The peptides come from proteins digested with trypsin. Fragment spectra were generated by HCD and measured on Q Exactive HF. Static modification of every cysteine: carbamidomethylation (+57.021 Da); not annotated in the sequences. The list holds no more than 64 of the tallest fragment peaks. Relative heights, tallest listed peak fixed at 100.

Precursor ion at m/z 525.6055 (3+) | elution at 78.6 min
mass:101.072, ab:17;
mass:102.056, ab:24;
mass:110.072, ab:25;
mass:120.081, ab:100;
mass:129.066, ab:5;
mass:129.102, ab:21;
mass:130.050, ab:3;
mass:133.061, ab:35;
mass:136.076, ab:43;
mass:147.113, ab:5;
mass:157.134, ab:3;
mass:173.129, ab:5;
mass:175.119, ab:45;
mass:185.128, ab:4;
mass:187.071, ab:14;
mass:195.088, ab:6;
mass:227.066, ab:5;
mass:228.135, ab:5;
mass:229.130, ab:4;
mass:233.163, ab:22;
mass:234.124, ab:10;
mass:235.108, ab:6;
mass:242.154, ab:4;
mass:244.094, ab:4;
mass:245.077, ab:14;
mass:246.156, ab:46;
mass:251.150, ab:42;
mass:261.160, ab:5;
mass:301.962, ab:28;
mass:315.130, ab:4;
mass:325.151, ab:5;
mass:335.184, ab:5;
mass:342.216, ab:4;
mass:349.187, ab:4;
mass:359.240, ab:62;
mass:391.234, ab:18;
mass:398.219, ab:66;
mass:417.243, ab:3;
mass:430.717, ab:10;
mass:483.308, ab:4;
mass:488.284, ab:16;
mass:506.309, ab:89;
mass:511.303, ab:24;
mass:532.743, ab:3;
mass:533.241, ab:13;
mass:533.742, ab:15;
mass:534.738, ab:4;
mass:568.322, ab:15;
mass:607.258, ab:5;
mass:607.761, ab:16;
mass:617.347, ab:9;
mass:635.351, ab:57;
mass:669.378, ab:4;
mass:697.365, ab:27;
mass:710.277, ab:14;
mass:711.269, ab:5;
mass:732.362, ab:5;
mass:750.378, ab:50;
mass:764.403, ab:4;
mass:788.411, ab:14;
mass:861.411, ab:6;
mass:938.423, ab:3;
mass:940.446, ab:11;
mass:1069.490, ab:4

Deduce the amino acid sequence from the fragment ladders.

Converting the precursor at m/z 525.6055 (3+) to neutral mass gives 1573.795 Da.

y series, read from the C-terminus, starting from water plus a proton (19.018):
y1 175.119: +156.101 = R
y2 246.156: +71.037 = A
y3 359.240: +113.084 = L/I
y4 506.309: +147.069 = F
y5 635.351: +129.042 = E
y6 750.378: +115.027 = D
How far from the last y ion to MH+? 824.42 = an unread stretch

b ions: N-terminus first, starting mass one proton (1.007):
b2 251.150: +250.143 = a gap that could be H + L/I
b3 398.219: +147.069 = F
b4 511.303: +113.084 = L/I
b5 568.322: +57.019 = G
b6 697.365: +129.043 = E
b8 940.446: +243.081 = a gap that could be D + Q, or E + N, or G + W
b9 1069.490: +129.044 = E

Between the cleavages of b 697.365 and y 750.378, by the precursor mass: 128.07 = Q

Sequence with mass gaps: (250.143 Da)FLGEQDEFLAR. L = Leu or Ile.

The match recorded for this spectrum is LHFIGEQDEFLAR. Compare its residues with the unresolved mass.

250.143: LH, 250.143 by calculation
Its calculated mass is 1573.789 Da, and the precursor gives 1573.795.

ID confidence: 99%
Matched peaks:
| m/z | ion |
|---|---|
| 101.072 | imm Q |
| 102.056 | imm E |
| 110.072 | imm H |
| 120.081 | imm F |
| 157.134 | internal-LA-CO |
| 175.119 | y_1 |
| 185.128 | internal-LA |
| 187.071 | internal-GE |
| 227.066 | internal-DE-H2O |
| 229.130 | y_2-NH3 |
| 233.163 | internal-FI-CO |
| 244.094 | internal-QD |
| 245.077 | internal-DE |
| 246.156 | y_2 |
| 251.150 | b_2 |
| 261.160 | internal-FI |
| 315.130 | internal-GEQ |
| 342.216 | y_3-NH3 |
| 349.187 | b_6^2 |
| 359.240 | y_3 |
| 398.219 | b_3 |
| 430.717 | y_7-H2O^2 |
| 483.308 | a_4 |
| 506.309 | y_4 |
| 511.303 | b_4 |
| 568.322 | b_5 |
| 617.347 | y_5-H2O |
| 635.351 | y_5 |
| 697.365 | b_6 |
| 732.362 | y_6-H2O |
| 750.378 | y_6 |
| 861.411 | y_7-NH3 |
| 940.446 | b_8 |
| 1069.490 | b_9 |